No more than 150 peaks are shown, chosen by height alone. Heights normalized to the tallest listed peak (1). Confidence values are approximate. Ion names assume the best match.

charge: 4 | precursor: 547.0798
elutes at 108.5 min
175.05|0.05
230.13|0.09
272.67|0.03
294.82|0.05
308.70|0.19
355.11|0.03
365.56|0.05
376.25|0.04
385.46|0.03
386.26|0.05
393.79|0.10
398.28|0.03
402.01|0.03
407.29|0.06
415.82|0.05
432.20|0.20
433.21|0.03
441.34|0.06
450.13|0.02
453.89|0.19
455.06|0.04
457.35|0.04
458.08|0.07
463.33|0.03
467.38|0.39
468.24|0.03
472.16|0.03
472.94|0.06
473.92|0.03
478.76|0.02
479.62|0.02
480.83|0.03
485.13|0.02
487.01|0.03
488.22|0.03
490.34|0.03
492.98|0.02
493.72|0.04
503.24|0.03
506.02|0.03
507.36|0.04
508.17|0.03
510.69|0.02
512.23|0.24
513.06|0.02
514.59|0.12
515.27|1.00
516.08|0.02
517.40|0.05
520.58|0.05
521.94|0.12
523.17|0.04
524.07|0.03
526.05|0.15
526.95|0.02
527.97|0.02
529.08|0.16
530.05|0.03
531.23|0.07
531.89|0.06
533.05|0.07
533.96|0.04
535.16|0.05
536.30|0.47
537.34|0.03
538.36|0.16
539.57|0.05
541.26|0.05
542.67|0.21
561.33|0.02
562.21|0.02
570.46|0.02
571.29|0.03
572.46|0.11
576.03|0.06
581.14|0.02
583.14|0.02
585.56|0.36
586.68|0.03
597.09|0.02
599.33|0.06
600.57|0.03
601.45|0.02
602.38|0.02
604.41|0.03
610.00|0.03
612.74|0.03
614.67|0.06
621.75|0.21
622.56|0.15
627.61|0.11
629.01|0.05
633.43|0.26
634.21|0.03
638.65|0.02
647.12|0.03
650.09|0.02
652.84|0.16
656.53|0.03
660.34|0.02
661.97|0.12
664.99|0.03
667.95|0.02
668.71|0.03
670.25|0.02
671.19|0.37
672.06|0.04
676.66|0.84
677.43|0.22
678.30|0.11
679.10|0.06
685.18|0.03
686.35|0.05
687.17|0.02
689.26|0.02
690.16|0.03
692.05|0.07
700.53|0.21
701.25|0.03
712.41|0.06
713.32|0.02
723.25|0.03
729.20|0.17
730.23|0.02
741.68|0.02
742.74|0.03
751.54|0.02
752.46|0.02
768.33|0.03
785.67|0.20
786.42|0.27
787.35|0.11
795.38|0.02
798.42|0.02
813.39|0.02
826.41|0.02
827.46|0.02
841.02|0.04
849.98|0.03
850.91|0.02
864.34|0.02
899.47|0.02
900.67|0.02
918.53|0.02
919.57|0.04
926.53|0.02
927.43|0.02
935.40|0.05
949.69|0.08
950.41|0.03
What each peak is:
mz,ion
175.05,y1+
308.70,b3++
386.26,b1+
393.79,y7++
432.20,y4+
433.21,y4+ M+1
467.38,b8+++
521.94,b7++
572.46,y8++
585.56,b11+++
621.75,y9++
633.43,b13+++
671.19,b14+++
700.53,b8++
729.20,y11++ or b4+
785.67,y12++
786.42,y7+
787.35,y7+ M+1
949.69,b13++
Candidates: {"(+229.16)-RTEITIVK(+229.16)PQESGLR": "99%"}
Modifications: a TMT 6/10/11-plex tag on the N-terminus and a TMT 6/10/11-plex tag on K8; Molecular formula: C90[13C]8H171N25[15N]2O28; Precursor mass error: -4.3 ppm; Matched intensity: 30%; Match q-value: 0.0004; Precursor neutral mass: 2184.290 Da

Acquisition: Sample organism: Rattus norvegicus. Conditions of this sample: strain: Han Wistar (RjHan:WI); time: 12 weeks on diet; diet: CDAA and CSAA animals mixed in one TMT plex. Digestion was done with trypsin. Acquisition details: instrument Orbitrap Fusion Lumos, fragmentation CID. Fragment tolerance: 0.5 m/z.